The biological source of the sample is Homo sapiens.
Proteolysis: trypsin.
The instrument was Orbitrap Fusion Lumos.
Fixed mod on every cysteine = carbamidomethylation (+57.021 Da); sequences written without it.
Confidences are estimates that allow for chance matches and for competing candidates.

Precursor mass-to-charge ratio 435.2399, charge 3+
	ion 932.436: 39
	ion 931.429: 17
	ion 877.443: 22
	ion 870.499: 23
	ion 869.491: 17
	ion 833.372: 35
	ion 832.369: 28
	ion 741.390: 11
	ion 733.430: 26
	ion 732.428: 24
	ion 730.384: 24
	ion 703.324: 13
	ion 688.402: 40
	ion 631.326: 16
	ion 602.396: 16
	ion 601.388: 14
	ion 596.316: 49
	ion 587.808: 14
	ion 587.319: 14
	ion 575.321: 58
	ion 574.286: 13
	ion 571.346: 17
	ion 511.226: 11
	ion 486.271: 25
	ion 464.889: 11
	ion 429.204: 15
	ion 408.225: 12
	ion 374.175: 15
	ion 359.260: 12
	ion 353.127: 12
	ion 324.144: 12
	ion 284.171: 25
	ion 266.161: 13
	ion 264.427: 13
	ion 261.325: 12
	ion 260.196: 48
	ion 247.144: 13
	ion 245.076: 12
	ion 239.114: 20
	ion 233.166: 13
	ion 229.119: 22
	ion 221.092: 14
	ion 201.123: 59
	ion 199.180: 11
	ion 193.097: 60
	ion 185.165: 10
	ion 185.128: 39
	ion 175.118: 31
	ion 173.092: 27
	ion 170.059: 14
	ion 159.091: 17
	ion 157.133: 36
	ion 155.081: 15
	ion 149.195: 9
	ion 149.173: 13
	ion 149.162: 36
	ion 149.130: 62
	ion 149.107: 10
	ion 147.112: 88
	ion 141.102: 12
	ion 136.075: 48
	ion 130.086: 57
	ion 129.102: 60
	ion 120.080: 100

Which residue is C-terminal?
K (lysine).

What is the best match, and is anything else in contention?
IGYTHMLEVLK, confident, 99%

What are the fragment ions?
147.11 y1+, 129.10 y1-H2O+, 130.09 y1-NH3+, 136.08 Y immonium, 260.20 y2+, 732.43 y6+, 869.49 y7+, 601.39 y5+, 703.32 b6+, 359.26 y3+

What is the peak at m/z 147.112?
The peak at m/z 147.112 belongs to y1+, i.e. the last residue (K), charge 1+.